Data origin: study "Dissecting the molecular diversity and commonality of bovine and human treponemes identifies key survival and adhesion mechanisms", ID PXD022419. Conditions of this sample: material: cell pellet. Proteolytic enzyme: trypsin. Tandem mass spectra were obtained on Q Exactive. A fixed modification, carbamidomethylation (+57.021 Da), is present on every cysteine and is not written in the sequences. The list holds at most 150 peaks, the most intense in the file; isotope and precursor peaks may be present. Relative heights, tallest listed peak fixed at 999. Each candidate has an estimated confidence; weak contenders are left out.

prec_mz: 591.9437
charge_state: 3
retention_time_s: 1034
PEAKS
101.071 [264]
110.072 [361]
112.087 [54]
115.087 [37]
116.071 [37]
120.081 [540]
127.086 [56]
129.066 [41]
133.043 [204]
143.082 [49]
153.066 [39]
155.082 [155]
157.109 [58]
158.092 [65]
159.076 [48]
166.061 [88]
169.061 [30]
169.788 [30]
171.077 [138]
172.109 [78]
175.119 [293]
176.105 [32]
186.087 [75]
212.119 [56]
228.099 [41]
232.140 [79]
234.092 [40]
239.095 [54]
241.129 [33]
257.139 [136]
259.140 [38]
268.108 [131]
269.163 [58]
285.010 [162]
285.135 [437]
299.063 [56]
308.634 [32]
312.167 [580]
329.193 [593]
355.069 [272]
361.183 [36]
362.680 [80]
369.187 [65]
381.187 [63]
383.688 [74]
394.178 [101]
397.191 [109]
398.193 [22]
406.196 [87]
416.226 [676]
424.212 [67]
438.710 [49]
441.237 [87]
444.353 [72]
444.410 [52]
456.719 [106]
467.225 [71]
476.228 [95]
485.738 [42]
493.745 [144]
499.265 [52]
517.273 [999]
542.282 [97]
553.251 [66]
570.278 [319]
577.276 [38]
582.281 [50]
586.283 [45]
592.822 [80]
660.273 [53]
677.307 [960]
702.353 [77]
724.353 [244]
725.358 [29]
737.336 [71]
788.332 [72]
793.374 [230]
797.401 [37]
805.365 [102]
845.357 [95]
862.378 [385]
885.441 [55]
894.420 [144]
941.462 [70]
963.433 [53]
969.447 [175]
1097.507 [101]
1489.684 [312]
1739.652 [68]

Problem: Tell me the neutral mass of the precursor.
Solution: 1772.809 Da, from (m/z − 1.00728) × 3.

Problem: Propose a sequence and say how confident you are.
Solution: FHREPGSTGQCTSPGR (99%)

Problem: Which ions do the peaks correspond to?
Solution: Q immonium 101.071, H immonium 110.072, R-NH3 immonium 112.087, F immonium 120.081, internal PG-CO 127.086, C(cam) immonium 133.043, internal PG 155.082, y1-H2O 157.109, y1-NH3 158.092, internal TG 159.076, y1 175.119, internal GQ 186.087, b3-H2O^2 212.119, y2 232.140, a2 257.139, y5^2 259.140, b2 285.135, y3-NH3 312.167, y3 329.193, b6^2 362.680, y7-H2O^2 394.178, b7-H2O^2 397.191, b7^2 406.196, y4 416.226, b3-NH3 424.212, b3 441.237, b8^2 456.719, b9-H2O^2 476.228, y5-H2O 499.265, y5 517.273, a4 542.282, b4-NH3 553.251, b4 570.278, y6-NH3 660.273, y6 677.307, b6 724.353, b6 isotope 725.358, y7-NH3 788.332, b7-H2O 793.374, y7 805.365, y8-NH3 845.357, y8 862.378, b8-H2O 894.420, a9 941.462, y9 963.433, b9 969.447, b10 1097.507, y14 1489.684

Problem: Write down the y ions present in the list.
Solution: y1, y2, y3, y4, y5, y6, y7, y8, y9 and y14.

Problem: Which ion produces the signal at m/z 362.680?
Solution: m/z 362.680 is due to b6^2, that is, the first 6 residues (FHREPG), charge 2+.

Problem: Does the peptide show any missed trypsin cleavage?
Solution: 1 left uncut: after R3.

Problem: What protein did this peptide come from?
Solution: Large ribosomal subunit protein uL3 (rplC, A0AA87NT12, Treponema medium), residues 136 to 151.